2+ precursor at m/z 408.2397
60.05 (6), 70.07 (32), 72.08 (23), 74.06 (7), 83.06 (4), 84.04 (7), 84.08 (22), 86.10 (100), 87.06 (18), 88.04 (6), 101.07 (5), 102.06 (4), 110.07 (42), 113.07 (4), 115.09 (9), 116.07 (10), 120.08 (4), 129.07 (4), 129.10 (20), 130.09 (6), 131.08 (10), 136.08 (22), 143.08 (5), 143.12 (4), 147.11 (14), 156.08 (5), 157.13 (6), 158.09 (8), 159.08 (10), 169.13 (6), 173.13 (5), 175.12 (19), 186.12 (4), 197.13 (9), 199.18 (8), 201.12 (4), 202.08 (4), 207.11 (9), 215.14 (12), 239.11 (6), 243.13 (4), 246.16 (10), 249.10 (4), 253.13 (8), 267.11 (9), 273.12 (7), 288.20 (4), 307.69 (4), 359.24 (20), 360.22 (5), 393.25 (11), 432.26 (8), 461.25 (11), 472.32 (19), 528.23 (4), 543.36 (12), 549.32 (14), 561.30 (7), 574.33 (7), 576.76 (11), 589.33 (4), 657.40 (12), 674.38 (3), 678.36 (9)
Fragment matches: 175.12 = y1 +R, 246.16 = y2 +A, 359.24 = y3 +I, 472.32 = y4 +L, 543.36 = y5 +A, 657.40 = y6 +N, 159.08 = b2 +AS, 273.12 = b3 +N, 158.09 = y1-NH3, 131.08 = a2, 60.05 = imm S, 86.10 = imm L/I, 87.06 = imm N
Proposed peptides:
1. ASNALIAR (prob. 0.99)
Modifications: none; Formula: C34H62N12O11; Calculated monoisotopic mass: 814.4661 Da; Precursor error: -1.5 ppm; Bonds covered: 6 of 7; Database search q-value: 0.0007; Precursor neutral mass: 814.465 Da

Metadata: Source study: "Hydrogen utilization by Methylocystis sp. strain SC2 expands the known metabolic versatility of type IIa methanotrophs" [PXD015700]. Species sampled: Methylocystis hydrogenophila. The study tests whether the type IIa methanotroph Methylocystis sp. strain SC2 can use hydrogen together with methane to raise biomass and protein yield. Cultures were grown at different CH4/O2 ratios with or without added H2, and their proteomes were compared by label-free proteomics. Sample conditions: strain: SC2; material: cells. Enzymatic digestion was performed using trypsin. The mass spectrometer used for acquisition was Q Exactive.